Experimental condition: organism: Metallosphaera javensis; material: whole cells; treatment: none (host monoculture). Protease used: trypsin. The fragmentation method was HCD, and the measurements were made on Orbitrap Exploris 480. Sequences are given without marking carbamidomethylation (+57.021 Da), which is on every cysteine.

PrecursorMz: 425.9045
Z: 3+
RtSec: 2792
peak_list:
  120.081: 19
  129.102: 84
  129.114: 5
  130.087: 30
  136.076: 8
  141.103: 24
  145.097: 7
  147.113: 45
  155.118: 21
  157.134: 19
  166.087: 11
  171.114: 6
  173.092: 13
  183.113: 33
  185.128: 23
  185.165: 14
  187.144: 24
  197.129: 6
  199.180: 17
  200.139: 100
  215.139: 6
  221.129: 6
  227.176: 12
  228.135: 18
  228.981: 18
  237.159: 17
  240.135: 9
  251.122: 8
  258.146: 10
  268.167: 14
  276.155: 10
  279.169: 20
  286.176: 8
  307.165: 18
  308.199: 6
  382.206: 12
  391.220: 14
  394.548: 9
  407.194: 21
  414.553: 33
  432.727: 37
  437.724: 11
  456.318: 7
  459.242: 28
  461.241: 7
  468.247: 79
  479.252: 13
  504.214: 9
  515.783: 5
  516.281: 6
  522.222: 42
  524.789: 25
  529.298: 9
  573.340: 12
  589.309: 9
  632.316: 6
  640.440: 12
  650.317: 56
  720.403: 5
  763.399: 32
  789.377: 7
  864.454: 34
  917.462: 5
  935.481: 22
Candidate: NLLATIKDMEK [confident, 99%]
Modifications: none | Molecular formula: C55H98N14O18S | Monoisotopic mass: 1274.6904 Da | Matched intensity: 69% | Observed mass: 1274.692 Da | Residues the ladder does not order: N1-L2
Annotated peaks: 129.102 y1-H2O | 130.087 y1-NH3 | 145.097 int(AT-CO) | 147.113 y1 | 157.134 int(LA-CO) | 173.092 int(AT) | 185.128 int(LA) | 187.144 int(TI-CO) | 197.129 int(TI-H2O) | 199.180 int(LL-CO) | 200.139 a2 | 215.139 int(TI) | 227.176 int(LL) | 228.135 b2 | 258.146 y2-H2O | 268.167 int(LAT-H2O) | 276.155 y2 | 286.176 int(LAT) | 382.206 y6++ | 407.194 y3 | 432.727 y7++ | 459.242 y8-H2O++ | 468.247 y8++ | 504.214 y4-H2O | 515.783 y9-H2O++ | 516.281 y9-NH3++ | 522.222 y4 | 524.789 y9++ | 632.316 y5-H2O | 650.317 y5 | 763.399 y6 | 864.454 y7 | 917.462 y8-H2O | 935.481 y8